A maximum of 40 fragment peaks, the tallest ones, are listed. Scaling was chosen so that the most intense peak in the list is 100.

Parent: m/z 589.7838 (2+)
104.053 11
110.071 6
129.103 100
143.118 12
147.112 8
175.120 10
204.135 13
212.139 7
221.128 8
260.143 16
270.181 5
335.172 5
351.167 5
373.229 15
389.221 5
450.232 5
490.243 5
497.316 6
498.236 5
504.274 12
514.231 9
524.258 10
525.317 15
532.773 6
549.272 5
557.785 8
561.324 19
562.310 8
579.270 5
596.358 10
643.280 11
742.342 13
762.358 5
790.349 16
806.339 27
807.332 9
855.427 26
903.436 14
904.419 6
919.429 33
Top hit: MKLYEYM(+15.99)GK
Confidence in the match: very strong
Mods: oxidation on M7; Formula: C53H83N11O15S2; Explained intensity: 60%; Observed mass: 1177.553 Da; Order not shown by the fragments: none
Ions assigned: 104.05: imm(M), 129.10: y1-18, 147.11: y1, 204.14: y2, 260.14: b2, 351.17: y3, 373.23: b3, 450.23: y4-64, 514.23: y4, 524.26: y8^2, 557.79: precursor-64^2, 643.28: y5, 742.34: y6-64, 806.34: y6, 855.43: y7-64, 919.43: y7

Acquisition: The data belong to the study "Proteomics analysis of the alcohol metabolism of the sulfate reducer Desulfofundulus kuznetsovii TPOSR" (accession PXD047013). The specimen is from Desulfofundulus sp. TPOSR. Recorded for this sample: strain: TPOSR (DSM 110707); genome: GCF_011393055.1; material: cells; treatment: lactate (20 mM) as electron donor; time: mid-exponential phase. The digesting enzyme was trypsin. Run on Orbitrap Exploris 480, fragmented with HCD.